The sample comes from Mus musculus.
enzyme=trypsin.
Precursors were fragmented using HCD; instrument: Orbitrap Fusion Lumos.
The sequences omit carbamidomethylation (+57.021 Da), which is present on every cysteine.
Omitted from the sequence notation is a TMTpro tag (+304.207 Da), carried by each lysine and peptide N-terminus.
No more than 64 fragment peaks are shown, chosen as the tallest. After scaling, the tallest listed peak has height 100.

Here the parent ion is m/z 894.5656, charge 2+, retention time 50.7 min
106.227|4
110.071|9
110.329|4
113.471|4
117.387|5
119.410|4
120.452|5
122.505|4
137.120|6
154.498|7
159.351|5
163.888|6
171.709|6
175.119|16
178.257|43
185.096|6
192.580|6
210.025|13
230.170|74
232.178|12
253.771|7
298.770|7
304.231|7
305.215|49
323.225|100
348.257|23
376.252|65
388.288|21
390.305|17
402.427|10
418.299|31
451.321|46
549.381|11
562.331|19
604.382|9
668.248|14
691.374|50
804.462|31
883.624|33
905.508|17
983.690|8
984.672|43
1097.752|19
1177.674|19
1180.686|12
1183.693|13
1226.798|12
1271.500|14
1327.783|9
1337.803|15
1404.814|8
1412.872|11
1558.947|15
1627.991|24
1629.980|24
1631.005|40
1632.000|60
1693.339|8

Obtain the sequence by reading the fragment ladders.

A precursor at m/z 894.5656 with charge 2+ means a neutral mass of 1787.117 Da.

From the C-terminus, the y series, with water plus one proton (19.018) as its origin:
y1 451.321: +432.303 = K(+304.21)
y2 883.624: +432.303 = K(+304.21)
y3 984.672: +101.048 = T
y4 1097.752: +113.080 = L/I
y5 1226.798: +129.046 = E
y6 1412.872: +186.074 = W
Step from the final y ion to the whole peptide (MH+): 375.25 = A with the terminal +304.21

b series from the N-terminal end, starting value H+ (1.007):
b1 376.252: +375.245 = A with the terminal +304.21
b2 562.331: +186.079 = W
b3 691.374: +129.043 = E
b4 804.462: +113.088 = L/I
b5 905.508: +101.046 = T
b6 1337.803: +432.295 = K(+304.21)
The gap from the last b ion to the whole peptide (MH+, less water) is 432.31, which corresponds to K(+304.21)

The match is AWEITKK (calculated mass 1787.113 Da). The mass differences alone cannot distinguish L from I.

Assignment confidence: near certain, 99%
Marked peaks: {"b1": 376.252, "b3": 691.374, "cleaved tag": 305.215, "y1": 451.321, "y3": 984.672, "y2": 883.624, "b4": 804.462, "a1": 348.257, "y4": 1097.752, "b2": 562.331, "b5": 905.508, "b6": 1337.803, "y5": 1226.798, "y6": 1412.872, "y4 2+": 549.381}